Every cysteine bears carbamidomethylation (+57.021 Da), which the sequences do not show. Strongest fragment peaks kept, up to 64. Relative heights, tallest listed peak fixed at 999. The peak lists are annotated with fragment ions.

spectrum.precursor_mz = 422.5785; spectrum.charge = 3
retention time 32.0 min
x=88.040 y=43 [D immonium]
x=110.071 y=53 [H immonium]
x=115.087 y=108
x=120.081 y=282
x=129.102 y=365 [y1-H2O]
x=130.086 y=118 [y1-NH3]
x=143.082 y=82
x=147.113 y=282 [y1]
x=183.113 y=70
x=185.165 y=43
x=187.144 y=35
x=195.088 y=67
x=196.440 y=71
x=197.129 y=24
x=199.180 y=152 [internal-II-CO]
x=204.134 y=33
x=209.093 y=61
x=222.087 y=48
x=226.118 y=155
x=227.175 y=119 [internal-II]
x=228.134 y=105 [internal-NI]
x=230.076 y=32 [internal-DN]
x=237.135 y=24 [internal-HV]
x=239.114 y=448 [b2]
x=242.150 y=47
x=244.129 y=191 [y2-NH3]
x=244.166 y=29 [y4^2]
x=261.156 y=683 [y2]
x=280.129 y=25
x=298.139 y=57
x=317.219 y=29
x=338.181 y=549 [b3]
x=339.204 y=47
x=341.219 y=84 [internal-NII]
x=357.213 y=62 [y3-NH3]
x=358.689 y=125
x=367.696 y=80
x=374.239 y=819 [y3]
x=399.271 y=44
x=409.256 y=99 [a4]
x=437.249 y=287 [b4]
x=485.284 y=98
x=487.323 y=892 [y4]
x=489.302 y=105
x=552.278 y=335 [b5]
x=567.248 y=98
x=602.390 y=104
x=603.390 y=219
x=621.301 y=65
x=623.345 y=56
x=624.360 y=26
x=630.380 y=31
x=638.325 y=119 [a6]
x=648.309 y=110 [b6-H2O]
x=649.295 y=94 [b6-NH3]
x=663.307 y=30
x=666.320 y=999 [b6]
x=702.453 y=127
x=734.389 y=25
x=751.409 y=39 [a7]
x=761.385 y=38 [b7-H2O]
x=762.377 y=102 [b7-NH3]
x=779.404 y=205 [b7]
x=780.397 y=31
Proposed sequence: THVVDNIILNK
Certainty: 0.99
Next best: none
Mods: none
Formula: C56H96N16O17
Mass error: -0.2 ppm
Cleavages seen: 9 of 10
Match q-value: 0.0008
Species: Sordaria macrospora
Specificity: one end was not made by the enzyme

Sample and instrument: Species: Sordaria macrospora. The proteins were cleaved with trypsin.